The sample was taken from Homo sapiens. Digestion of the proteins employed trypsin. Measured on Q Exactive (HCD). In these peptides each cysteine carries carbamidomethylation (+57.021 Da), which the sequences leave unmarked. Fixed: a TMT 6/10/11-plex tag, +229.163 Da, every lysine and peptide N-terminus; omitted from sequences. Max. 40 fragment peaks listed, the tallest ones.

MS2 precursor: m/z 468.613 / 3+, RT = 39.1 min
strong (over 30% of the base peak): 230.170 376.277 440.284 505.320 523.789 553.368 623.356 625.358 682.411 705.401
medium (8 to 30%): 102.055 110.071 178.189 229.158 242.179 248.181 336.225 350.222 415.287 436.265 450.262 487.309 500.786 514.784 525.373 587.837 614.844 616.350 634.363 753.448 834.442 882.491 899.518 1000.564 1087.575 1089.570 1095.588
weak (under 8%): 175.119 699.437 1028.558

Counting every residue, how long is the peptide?
8 residues.

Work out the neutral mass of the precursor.
1402.817 Da = 3 × (m/z − 1.00728).

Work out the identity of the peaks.
y1+ 376.277
y2+ 505.320
y3+ 634.363
y4+ 705.401
y5+ 834.442
b2++ 229.158
b4+ 699.437
b4++ 350.222
b6+ 899.518
b6++ 450.262
b7+ 1028.558
b7++ 514.784
y2-H2O+ 487.309
y3-H2O+ 616.350
b2-NH3+ 440.284
b3-NH3+ 553.368
b4-NH3+ 682.411
b5-NH3+ 753.448
b6-NH3+ 882.491
a7+ 1000.564
imm. E 102.055
cleaved tag 230.170

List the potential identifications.
ARIEAEEK, near certain

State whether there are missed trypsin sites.
It contains 1, located after R2.

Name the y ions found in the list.
y1, y2, y3, y4 and y5.